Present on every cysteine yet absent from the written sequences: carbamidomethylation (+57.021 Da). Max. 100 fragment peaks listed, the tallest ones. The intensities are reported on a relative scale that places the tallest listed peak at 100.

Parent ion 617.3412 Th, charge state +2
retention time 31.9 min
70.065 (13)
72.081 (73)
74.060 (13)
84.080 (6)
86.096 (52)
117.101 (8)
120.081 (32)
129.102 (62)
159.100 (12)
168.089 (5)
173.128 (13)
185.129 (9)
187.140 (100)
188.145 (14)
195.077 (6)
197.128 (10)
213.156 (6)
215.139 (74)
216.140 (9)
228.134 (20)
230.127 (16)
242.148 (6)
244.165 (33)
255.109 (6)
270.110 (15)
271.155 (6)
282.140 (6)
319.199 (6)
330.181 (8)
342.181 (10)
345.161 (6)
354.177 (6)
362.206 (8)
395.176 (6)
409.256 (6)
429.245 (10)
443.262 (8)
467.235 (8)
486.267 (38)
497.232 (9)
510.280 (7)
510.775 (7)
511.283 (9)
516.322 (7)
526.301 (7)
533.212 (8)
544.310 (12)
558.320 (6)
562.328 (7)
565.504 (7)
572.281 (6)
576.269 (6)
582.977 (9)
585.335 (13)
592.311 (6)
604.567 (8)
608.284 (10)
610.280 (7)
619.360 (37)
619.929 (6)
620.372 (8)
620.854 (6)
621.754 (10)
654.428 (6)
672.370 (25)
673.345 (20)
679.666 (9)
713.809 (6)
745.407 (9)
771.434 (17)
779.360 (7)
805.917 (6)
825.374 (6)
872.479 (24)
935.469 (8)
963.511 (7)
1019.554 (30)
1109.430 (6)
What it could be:
1) TLFTVSVGGQPK (0.99)
Molecular formula: C56H92N14O17; Mass error: -7.0 ppm; Matched intensity: 50%; Protein's organism: Pseudomonas taiwanensis; Observed mass: 1232.668 Da; Stretches of unproven order: T1-L2, G9-Q10, P11-K12
Fragment annotation:
| m/z | ion |
|---|---|
| 244.17 | y2 |
| 429.25 | y4 |
| 486.27 | y5 |
| 585.34 | y6 |
| 672.37 | y7 |
| 771.43 | y8 |
| 872.48 | y9 |
| 1019.55 | y10 |
| 510.28 | y10^2 |
| 215.14 | b2 |
| 362.21 | b3 |
| 562.33 | b5 |
| 129.10 | y1-H2O |
| 197.13 | b2-H2O |
| 544.31 | b5-H2O |
| 74.06 | a1 |
| 70.07 | immonium P |
| 72.08 | immonium V |
| 84.08 | immonium K-NH3 |
| 86.10 | immonium L/I |
| 120.08 | immonium F |
| 216.14 | b2+i |

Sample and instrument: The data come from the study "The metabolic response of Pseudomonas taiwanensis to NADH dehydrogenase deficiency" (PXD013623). The sample analysed here came from Pseudomonas taiwanensis. Recorded for this sample: strain: VLB120; material: cells. Enzyme used for proteolysis: trypsin. The spectra were recorded on 6550 iFunnel Q-TOF LC/MS.